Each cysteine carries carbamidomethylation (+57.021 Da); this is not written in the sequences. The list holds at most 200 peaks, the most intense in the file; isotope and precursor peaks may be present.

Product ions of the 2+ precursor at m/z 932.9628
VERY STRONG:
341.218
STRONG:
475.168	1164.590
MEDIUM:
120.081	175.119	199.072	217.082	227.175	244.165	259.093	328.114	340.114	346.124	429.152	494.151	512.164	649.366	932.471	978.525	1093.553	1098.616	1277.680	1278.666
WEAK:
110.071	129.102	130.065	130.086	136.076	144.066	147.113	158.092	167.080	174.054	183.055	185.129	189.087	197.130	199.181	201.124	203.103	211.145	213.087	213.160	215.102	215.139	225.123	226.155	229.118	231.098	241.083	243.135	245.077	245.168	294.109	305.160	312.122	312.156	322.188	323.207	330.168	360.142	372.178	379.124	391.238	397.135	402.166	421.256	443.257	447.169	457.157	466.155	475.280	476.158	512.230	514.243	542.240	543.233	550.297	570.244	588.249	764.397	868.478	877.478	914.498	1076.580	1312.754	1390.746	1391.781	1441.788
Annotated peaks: [(120.081, "immonium F"), (158.092, "y(1)-NH3"), (175.119, "y(1)"), (185.129, "int(LA)"), (189.087, "a(2)"), (197.130, "int(TL-H2O)"), (199.072, "b(2)-H2O"), (199.181, "int(IL-CO)"), (201.124, "int(LD-CO)"), (203.103, "int(TE-CO)"), (213.087, "int(TE-H2O)"), (215.102, "int(DV)"), (215.139, "int(TL)"), (217.082, "b(2)"), (225.123, "int(EI-H2O)"), (227.175, "int(IL)"), (229.118, "int(LD)"), (231.098, "int(TE)"), (241.083, "int(EE-H2O)"), (243.135, "int(EI)"), (259.093, "int(EE)"), (305.160, "y(2)-NH3"), (312.156, "int(DTL-H2O)"), (322.188, "y(2)"), (328.114, "b(3)-H2O"), (330.168, "int(DTL)"), (346.124, "b(3)"), (360.142, "int(TEE)"), (372.178, "int(EEI)"), (421.256, "y(3)"), (447.169, "a(4)"), (457.157, "b(4)-H2O"), (475.168, "b(4)"), (550.297, "y(4)"), (570.244, "b(5)-H2O"), (588.249, "b(5)"), (649.366, "y(5)"), (764.397, "y(6)"), (877.478, "y(7)"), (978.525, "y(8)"), (1093.553, "y(9)"), (1164.590, "y(10)"), (1277.680, "y(11)"), (1390.746, "y(12)")]
Candidates:
1. DTEEILADTLDVEVFR (prob. 99%)
Molecular formula: C81H129N19O31
Monoisotopic mass: 1863.9102 Da
Backbone bonds with an ion: 14 of 15
Observed mass: 1863.911 Da

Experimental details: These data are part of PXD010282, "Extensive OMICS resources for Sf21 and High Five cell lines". Species in the dataset: Spodoptera frugiperda and Trichoplusia ni. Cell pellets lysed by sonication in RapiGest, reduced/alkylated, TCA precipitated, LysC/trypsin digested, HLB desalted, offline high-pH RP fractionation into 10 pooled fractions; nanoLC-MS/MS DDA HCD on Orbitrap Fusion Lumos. Experimental condition: strain: Sf21; material: cells; extract: tryptic peptides, high pH reversed-phase prefractionated; method: MaxQuant Andromeda peak list, HCD FTMS. Enzyme: trypsin. Multiply charged fragments may be listed at their singly charged m/z, since the data were charge-deconvoluted.